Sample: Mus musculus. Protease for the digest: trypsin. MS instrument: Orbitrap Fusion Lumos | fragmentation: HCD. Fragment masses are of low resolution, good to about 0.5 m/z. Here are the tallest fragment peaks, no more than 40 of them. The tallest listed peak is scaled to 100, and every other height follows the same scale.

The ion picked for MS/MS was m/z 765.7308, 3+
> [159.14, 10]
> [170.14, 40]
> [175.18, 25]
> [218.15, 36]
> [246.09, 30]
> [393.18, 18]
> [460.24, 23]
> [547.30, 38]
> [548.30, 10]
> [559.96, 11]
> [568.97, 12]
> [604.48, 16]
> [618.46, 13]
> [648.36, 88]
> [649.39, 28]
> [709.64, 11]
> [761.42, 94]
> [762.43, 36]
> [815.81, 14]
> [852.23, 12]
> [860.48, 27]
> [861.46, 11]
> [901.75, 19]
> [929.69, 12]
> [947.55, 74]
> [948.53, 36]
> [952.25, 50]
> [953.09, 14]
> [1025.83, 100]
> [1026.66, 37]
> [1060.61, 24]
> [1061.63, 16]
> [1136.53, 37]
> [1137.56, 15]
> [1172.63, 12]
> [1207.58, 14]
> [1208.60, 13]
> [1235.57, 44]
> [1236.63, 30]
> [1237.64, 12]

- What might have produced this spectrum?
  NMFTVNRDTGVISVLTSGLDR, probability 0.99

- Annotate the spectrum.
  y(1)	175.18
a(2)	218.15
b(2)	246.09
b(3)	393.18
y(4)	460.24
y(5)	547.30
y(5) M+1	548.30
b(10)-H2O^2+	559.96
b(10)^2+	568.97
b(11)^2+	618.46
y(6)	648.36
y(6) M+1	649.39
b(13)-H2O^2+	709.64
y(7)	761.42
y(7) M+1	762.43
y(16)^2+	852.23
y(8)	860.48
y(8) M+1	861.46
y(17)^2+	901.75
y(9)	947.55
y(9) M+1	948.53
y(18)^2+	952.25
y(19)^2+	1025.83
y(10)	1060.61
y(10) M+1	1061.63
b(10)	1136.53
b(10) M+1	1137.56
b(11)	1235.57
b(11) M+1	1236.63

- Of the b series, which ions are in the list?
  b2, b3, b10 and b11.

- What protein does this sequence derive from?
  Cadherin-1 (Cdh1, P09803), residues 317 to 337.

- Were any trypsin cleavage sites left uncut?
  1, namely after R7.